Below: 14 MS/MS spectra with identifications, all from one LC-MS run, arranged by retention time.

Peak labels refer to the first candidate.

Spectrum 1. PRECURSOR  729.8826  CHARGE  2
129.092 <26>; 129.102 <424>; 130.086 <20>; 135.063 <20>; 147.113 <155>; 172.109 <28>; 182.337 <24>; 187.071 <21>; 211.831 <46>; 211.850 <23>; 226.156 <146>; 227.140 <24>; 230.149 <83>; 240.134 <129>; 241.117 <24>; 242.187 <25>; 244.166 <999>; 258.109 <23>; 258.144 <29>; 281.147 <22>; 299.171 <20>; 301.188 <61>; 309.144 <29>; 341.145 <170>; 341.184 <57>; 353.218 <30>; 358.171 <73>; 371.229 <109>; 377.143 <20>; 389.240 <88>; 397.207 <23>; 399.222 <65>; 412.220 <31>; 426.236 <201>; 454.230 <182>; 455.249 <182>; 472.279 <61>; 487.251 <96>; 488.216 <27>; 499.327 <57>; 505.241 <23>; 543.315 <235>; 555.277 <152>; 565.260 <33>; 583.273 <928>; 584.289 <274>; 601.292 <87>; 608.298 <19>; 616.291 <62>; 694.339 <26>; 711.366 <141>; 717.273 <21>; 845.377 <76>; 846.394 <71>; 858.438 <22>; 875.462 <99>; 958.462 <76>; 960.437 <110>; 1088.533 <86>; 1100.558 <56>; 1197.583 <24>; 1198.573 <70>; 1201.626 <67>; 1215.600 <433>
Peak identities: y2 244.166, b10 1215.600, y1-H2O 129.102, int. PQD 341.145, y1 147.113, y2-H2O 226.156, b6-NH3 711.366, b2-H2O 240.134, y8 960.437, b3 371.229, b7 875.462, y4 487.251, y9 1088.533, a2 230.149, int. KND 358.171, y7 846.394, b10-NH3 1198.573, y10 1201.626, y3-H2O 341.184, b4 499.327, b9 1100.558, b3-H2O 353.218, b2 258.144, int. DFPQ 488.216, int. IK 242.187, b10-H2O 1197.583, y2-NH3 227.140, b2-NH3 241.117, int. KNDF 505.241, b7-NH3 858.438, y1-NH3 130.086, int. NDF 377.143, b10++ 608.298
Top hit: KEIKNDFPQDPK 0.99
Measured neutral mass: 1457.751 Da

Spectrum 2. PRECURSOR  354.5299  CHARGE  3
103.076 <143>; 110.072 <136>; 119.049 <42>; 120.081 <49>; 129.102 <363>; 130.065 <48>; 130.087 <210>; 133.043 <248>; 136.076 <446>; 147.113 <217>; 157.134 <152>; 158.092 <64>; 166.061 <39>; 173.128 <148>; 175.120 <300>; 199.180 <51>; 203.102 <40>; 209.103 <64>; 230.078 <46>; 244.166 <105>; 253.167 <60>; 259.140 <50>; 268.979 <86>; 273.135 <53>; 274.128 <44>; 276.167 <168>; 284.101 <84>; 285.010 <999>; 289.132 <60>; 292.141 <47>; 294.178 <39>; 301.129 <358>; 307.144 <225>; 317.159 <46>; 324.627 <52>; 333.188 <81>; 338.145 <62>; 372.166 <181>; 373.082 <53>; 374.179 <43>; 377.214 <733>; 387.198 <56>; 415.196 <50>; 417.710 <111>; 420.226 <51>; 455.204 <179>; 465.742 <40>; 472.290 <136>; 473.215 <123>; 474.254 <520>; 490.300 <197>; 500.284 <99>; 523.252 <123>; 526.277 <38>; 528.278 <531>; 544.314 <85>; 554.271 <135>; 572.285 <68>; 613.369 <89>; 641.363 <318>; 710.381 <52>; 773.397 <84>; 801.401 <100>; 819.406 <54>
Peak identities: y3 377.214, imm(Y) 136.076, b2 301.129, y1 175.120, y4 490.300, b3 372.166, b4-H2O 455.204, y2 276.167, imm(H) 110.072, y4-H2O 472.290, b5-H2O 554.271, b4 473.215, b5 572.285, y1-NH3 158.092, a2 273.135, y2-NH3 259.140
Top hit: YHATVLTTR 0.99
Measured neutral mass: 1060.568 Da

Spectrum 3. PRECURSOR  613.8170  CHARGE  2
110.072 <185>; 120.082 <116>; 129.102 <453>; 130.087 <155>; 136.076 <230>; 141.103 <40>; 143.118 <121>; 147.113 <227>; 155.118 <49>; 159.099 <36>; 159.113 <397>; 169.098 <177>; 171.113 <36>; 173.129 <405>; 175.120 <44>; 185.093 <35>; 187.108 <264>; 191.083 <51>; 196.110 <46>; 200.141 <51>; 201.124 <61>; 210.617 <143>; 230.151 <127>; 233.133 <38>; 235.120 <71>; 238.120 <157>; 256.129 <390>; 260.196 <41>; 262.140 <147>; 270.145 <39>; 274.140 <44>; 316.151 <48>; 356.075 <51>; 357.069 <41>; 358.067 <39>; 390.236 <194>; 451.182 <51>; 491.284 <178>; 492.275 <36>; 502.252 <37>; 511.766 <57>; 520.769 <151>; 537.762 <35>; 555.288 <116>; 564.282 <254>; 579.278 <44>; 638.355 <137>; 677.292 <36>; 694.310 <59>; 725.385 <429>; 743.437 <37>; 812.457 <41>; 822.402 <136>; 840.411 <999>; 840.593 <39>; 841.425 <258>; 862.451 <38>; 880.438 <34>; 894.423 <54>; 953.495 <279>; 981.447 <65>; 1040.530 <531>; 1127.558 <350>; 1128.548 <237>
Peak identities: y7 840.411, y9 1040.530, y1-H2O 129.102, y6 725.385, int. SI-CO 173.129, a2 159.113, b3-H2O 256.129, y10 1127.558, y8 953.495, b2 187.108, y10++ 564.282, y1 147.113, y3 390.236, y4 491.284, b2-H2O 169.098, y1-NH3 130.087, y9++ 520.769, y2 262.140, y5 638.355, y7-H2O 822.402, int. TK 230.151, imm(F) 120.082, int. SI 201.124, y9-H2O++ 511.766, int. DSFT 451.182, int. SID 316.151, b3 274.140, b5 502.252
Top hit: VSSIDSFTKDK 0.99
Measured neutral mass: 1225.619 Da

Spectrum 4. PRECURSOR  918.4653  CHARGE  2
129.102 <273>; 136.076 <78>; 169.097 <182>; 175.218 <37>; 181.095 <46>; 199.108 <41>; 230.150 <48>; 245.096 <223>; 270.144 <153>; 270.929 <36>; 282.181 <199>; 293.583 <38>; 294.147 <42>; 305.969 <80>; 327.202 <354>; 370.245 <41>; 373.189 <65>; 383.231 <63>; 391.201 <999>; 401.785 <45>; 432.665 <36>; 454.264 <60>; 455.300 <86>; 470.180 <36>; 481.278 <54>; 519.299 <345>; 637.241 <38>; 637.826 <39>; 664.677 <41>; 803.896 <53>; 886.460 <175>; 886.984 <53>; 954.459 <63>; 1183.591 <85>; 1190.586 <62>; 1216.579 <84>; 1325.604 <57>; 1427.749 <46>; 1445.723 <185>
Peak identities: y3 391.201, b3 327.202, y1-H2O 129.102, int. PM(ox) 245.096, int. PAL 282.181, b14 1445.723, int. PA 169.097, parent-CH4SO++ 886.460, int. TPA 270.144, b12 1183.591, imm(Y) 136.076, y3-H2O 373.189, int. TPAL 383.231, y12 1325.604, int. PALAQ 481.278, y15++ 803.896, b2 230.150, int. TP-H2O 181.095, y2 294.147, int. TP 199.108
Top hit: KTPALAQSDGVDYVPM(ox)K 0.90
Measured neutral mass: 1834.916 Da

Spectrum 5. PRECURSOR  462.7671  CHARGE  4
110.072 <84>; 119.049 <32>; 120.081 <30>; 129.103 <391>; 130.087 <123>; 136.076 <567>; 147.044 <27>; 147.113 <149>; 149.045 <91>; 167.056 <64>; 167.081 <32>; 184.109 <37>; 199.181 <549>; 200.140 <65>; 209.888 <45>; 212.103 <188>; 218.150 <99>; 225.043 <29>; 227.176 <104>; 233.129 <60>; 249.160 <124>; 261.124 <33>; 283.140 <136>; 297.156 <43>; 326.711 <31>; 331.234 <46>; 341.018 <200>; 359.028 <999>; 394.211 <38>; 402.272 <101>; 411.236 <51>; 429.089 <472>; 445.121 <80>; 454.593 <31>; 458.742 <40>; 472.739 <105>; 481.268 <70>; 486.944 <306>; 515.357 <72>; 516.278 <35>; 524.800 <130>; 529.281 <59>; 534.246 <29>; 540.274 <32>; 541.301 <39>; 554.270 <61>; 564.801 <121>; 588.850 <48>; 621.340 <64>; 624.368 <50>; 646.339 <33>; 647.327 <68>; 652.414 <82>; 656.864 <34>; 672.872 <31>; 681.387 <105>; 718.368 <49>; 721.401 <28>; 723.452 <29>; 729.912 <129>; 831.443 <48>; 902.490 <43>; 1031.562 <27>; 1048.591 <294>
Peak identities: imm(Y) 136.076, a2 199.181, y1-H2O 129.103, y14+++ 486.944, y10 1048.591, int. PN 212.103, y1 147.113, int. PNA 283.140, y10++ 524.800, y14++ 729.912, y1-NH3 130.087, y13++ 681.387, b2 227.176, y4 402.272, y2 218.150, imm(H) 110.072, y6 652.414, y5 515.357, int. PNNAHI 647.327, y2-H2O 200.140, int. YP-CO 233.129, int. PNAK 411.236, y12++ 624.368, y11++ 588.850, y3 331.234, y15+++ 541.301, int. PN-CO 184.109, int. YP 261.124, y6++ 326.711, y13-NH3++ 672.872, y13+++ 454.593, y7 723.452, int. PNNAH 534.246, y14-NH3++ 721.401, y10-NH3 1031.562
Top hit: LIYPNAKPNNAHIALAK 0.99
Measured neutral mass: 1847.039 Da

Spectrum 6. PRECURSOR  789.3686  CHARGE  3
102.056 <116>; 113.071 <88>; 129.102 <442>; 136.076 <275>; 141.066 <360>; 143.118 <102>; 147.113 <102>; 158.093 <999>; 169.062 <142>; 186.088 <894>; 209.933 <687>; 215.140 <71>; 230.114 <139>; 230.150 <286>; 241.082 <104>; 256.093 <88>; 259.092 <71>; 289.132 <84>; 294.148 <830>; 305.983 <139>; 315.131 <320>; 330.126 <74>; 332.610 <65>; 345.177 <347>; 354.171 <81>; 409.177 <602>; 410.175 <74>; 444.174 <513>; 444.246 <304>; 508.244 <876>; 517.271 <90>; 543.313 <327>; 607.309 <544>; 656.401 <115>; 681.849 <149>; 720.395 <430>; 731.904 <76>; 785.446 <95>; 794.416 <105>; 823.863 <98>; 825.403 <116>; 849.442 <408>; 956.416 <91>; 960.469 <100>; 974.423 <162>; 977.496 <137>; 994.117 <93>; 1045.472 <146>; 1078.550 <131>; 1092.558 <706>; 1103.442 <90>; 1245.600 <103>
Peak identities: a2 158.093, b2 186.088, y4 508.244, y2 294.148, y3 409.177, y5 607.309, b4 444.174, y1-H2O 129.102, y6 720.395, y7 849.442, y3-CH4SO 345.177, y5-CH4SO 543.313, b3 315.131, y4-CH4SO 444.246, y2-CH4SO 230.150, b8 974.423, b9 1045.472, b2-NH3 169.062, int. TQ 230.114, y8 977.496, y9 1078.550, imm(E) 102.056, y14++ 825.403, y6-CH4SO 656.401, int. EE-H2O 241.082, y1 147.113, y8-NH3 960.469, b14++ 823.863, y7-CH4SO 785.446, b8-H2O 956.416, int. C(cam)K 289.132, int. EE 259.092
Top hit: NAEEIC(cam)KEANETQELVVDM(ox)K 0.99
Measured neutral mass: 2365.084 Da

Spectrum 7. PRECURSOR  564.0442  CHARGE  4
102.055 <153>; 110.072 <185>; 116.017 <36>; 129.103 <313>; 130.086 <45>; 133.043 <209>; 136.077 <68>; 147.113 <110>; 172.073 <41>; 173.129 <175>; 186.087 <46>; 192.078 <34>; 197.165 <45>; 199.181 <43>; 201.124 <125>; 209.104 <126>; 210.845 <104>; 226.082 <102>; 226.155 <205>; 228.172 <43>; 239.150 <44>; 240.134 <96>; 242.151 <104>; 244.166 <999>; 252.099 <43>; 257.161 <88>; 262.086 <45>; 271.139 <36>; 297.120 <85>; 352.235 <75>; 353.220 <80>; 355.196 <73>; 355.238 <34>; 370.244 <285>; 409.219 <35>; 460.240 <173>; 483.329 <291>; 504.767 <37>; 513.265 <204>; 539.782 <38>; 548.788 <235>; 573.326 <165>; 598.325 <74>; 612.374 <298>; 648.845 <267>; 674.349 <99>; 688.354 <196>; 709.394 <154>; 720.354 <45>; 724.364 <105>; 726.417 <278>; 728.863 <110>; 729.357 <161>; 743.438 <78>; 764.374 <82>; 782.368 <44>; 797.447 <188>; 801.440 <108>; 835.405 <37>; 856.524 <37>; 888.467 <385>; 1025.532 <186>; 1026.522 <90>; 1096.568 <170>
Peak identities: y2 244.166, y8 888.467, y1-H2O 129.103, b5 612.374, b4 483.329, b3 370.244, b6 726.417, y12++ 648.845, y10++ 548.788, imm(C(cam)) 133.043, y2-H2O 226.155, y9++ 513.265, y6 688.354, b7 797.447, y9 1025.532, imm(H) 110.072, int. TV-CO 173.129, y4 460.240, y10 1096.568, y5 573.326, b6-NH3 709.394, imm(E) 102.055, int. AH 209.104, int. TV 201.124, y13++ 728.863, y1 147.113, y7 801.440, int. QI 242.151, b12-H2O++ 674.349, b2-NH3 240.134, b2 257.161, y14++ 764.374, b3-NH3 353.220, b3-H2O 352.235, y11++ 598.325, y3-H2O 355.196, int. NA 186.087, y1-NH3 130.086, y13-NH3++ 720.354, int. C(cam)T 262.086, b2-H2O 239.150, y10-H2O++ 539.782, int. TVAH 409.219
Top hit: KQIIENAC(cam)TVAHSLDISEPK 0.99
Measured neutral mass: 2252.148 Da

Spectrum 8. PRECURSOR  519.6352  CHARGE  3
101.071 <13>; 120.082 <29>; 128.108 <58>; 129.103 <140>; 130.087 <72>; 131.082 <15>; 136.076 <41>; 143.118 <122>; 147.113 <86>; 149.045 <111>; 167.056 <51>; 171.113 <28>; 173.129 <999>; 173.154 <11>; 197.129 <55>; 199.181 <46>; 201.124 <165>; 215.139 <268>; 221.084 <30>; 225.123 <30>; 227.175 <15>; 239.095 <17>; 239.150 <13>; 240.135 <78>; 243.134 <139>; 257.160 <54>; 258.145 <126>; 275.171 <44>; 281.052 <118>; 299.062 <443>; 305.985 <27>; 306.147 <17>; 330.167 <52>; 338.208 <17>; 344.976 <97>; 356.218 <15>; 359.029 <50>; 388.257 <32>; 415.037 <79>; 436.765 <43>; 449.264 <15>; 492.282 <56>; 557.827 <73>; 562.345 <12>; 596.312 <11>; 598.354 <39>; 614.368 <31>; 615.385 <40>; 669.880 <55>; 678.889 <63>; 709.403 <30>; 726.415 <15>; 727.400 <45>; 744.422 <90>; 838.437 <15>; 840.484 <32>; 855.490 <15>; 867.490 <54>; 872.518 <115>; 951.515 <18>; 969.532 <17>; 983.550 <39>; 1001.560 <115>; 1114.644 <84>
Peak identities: a2 173.129, int. IE-CO 215.139, b2 201.124, y1-H2O 129.103, int. IE 243.134, y2-NH3 258.145, y8 1001.560, y7 872.518, y6 744.422, y1 147.113, y9 1114.644, y9++ 557.827, y1-NH3 130.087, y11++ 678.889, y8-H2O++ 492.282, y11-H2O++ 669.880, y2-H2O 257.160, b3 330.167, int. II-CO 199.181, y6-NH3 727.400, y2 275.171, y7++ 436.765, y5 615.385, y8-H2O 983.550, y5-NH3 598.354, y3 388.257, y10++ 614.368, int. IE-H2O 225.123, int. IEI-H2O 338.208, int. II 227.175, y7-NH3 855.490, int. IEI 356.218, y6-H2O 726.415, imm(Q) 101.071
Top hit: SIEIIEKENLLQK 0.99
Measured neutral mass: 1555.884 Da

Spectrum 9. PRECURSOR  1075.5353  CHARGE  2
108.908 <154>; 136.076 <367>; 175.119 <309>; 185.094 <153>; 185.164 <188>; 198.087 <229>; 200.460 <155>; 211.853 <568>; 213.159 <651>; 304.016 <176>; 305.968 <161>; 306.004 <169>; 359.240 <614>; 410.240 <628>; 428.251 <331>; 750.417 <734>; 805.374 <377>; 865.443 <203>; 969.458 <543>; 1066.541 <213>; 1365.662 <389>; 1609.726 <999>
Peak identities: y13 1609.726, y6 750.417, b2 213.159, b4-H2O 410.240, y3 359.240, y16++ 969.458, y11 1365.662, y13++ 805.374, imm(Y) 136.076, b4 428.251, y1 175.119, parent-H2O++ 1066.541, y7 865.443, a2 185.164
Top hit: IVNTLDENEEKDYLDALR 0.90
Measured neutral mass: 2149.056 Da

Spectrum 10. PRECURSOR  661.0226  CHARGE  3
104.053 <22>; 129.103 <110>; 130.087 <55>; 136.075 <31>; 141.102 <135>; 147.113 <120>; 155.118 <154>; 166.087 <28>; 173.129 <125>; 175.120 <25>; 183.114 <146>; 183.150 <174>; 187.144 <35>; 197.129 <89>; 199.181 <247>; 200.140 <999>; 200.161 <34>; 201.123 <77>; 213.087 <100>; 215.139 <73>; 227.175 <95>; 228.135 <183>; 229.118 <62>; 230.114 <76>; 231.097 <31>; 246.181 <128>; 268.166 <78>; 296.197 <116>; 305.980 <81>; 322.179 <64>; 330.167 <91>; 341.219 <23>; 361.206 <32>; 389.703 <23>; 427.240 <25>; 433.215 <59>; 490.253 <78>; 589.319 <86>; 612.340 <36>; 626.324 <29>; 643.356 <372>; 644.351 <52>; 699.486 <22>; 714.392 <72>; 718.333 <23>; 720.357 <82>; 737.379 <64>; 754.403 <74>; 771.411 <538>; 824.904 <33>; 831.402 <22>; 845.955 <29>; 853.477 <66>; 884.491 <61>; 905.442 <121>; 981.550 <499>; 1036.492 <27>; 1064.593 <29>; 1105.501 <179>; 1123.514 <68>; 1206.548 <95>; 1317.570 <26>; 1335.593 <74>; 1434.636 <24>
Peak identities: y8 771.411, y10 981.550, y6 643.356, a2 199.181, b2 227.175, int. PLG 268.166, b8 754.403, y7 714.392, b9 853.477, y6++ 322.179, b8-NH3 737.379, y9 884.491, y4 433.215, b6 612.340, y6-NH3 626.324, y1 175.120, imm(M) 104.053
Top hit: LIEANAAAVM(ox)PLGAPIGSNR 0.99
Measured neutral mass: 1980.046 Da

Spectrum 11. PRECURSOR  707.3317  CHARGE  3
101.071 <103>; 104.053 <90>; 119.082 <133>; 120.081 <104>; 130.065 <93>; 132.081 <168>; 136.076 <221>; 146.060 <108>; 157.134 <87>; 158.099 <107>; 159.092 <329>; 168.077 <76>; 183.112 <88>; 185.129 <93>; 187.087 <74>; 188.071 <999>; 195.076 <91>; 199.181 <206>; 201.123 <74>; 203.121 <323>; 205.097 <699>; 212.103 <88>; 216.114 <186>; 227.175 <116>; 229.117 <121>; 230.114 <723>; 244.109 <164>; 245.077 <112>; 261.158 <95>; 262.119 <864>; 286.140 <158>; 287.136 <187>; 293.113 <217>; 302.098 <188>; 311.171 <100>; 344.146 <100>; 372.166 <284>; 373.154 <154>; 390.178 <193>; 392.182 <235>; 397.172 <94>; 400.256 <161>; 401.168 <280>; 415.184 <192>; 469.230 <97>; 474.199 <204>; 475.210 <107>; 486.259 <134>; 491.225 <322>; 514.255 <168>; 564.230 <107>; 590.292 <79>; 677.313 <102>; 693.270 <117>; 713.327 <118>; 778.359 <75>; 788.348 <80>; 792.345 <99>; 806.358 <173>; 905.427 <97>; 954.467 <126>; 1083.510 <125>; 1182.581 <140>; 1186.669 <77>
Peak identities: a2 203.121, imm(Y) 136.076, y12 1182.581, y10 954.467, y11 1083.510, y7 713.327, y10-NH3++ 469.230, y3 261.158, imm(M) 104.053, y4-NH3++ 187.087
Top hit: MVDC(cam)VGYIVEGALGHEEGGK 0.90
Measured neutral mass: 2118.973 Da

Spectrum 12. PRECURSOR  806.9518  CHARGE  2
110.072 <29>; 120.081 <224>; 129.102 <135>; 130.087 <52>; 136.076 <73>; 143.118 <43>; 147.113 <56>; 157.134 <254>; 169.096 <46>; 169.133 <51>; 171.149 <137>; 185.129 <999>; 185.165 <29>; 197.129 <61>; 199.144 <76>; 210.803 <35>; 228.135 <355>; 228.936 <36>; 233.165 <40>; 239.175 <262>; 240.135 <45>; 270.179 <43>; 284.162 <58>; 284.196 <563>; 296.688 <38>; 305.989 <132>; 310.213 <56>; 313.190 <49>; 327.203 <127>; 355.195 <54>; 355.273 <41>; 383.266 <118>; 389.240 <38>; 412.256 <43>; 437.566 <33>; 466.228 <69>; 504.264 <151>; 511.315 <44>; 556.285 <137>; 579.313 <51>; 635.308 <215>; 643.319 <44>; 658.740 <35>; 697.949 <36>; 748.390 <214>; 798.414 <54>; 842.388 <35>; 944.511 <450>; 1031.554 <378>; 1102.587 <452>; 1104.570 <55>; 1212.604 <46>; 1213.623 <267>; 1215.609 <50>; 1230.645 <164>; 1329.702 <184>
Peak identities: b2 185.129, b3 284.196, y10 1102.587, y8 944.511, y9 1031.554, int. VQ 228.135, y11-NH3 1213.623, a2 157.134, y5 635.308, y6 748.390, y12 1329.702, y11 1230.645, y4 504.264, int. VV-CO 171.149, int. PVIMD 556.285, y1-H2O 129.102, int. VVQ 327.203, b4 383.266, int. VV 199.144, int. PV 197.129, int. SPV 284.162, y1 147.113, int. PVI 310.213, int. ASPV 355.195, y1-NH3 130.087, int. PV-CO 169.133, int. AVV 270.179, a4 355.273, y3 389.240
Top hit: IAVVQASPVIMDLEK 0.99
Measured neutral mass: 1611.889 Da

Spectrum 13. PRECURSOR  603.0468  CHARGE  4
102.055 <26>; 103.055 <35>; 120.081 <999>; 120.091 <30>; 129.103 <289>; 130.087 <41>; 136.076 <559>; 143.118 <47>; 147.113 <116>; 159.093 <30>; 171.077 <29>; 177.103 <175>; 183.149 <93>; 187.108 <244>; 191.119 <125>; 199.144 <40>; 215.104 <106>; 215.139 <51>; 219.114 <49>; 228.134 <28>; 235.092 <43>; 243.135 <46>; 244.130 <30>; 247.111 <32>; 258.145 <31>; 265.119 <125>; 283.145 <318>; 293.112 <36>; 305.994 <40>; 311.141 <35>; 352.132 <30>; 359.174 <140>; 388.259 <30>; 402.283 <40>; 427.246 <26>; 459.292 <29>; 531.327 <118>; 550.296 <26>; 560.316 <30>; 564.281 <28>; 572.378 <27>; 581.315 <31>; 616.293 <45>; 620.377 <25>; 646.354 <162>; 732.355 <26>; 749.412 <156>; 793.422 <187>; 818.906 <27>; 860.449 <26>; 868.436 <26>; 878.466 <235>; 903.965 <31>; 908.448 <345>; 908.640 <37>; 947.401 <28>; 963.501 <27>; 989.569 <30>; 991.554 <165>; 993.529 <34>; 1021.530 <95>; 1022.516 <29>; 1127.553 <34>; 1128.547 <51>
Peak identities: imm(F) 120.081, imm(Y) 136.076, y7 908.448, a2 283.145, y1-H2O 129.103, y6 793.422, y5 646.354, int. YE-CO 265.119, y4 531.327, y1 147.113, y8 1021.530, y1-NH3 130.087, y3 402.283, int. YE 293.112, b2 311.141, int. SGL 258.145, y16++ 903.965, int. DK 244.130, y14++ 818.906, imm(E) 102.055
Top hit: FYEYGIDKDSGLIDFDEVRK 0.99
Measured neutral mass: 2408.158 Da
Probable co-eluting peptide: AFAGADTWATSSALAGALK/3 at m/z 603.64, with b2 219.114, y4 388.259, y5 459.292, y6 572.378, y11 989.569

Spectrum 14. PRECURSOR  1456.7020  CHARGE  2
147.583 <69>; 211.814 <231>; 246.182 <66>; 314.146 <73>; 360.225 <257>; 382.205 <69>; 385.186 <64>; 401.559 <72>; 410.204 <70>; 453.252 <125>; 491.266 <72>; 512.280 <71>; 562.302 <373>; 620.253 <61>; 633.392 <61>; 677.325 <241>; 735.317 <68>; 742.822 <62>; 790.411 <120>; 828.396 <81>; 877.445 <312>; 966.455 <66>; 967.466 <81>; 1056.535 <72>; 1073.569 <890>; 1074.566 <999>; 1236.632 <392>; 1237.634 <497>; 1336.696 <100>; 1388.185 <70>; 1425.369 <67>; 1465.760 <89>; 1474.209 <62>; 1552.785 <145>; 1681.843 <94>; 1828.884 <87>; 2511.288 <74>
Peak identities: y10 isotope 1074.566, y10 1073.569, y11 isotope 1237.634, y11 1236.632, y5 562.302, y8 877.445, y3 360.225, y6 677.325, y7 790.411, int. AGAN 314.146, y10-NH3 1056.535, y4 491.266, b5-NH3 410.204, y2 246.182
Top hit: IAGANASGDNLTFESEVYPVSLDAMNVK 0.90
Measured neutral mass: 2911.389 Da

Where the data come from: The sample was obtained from Clostridioides difficile 630. Sample details: strain: 630; material: spores; extract: total spore proteins, urea 8 M. Proteins were digested with trypsin. Mass spectrometer Q Exactive HF, fragmentation HCD.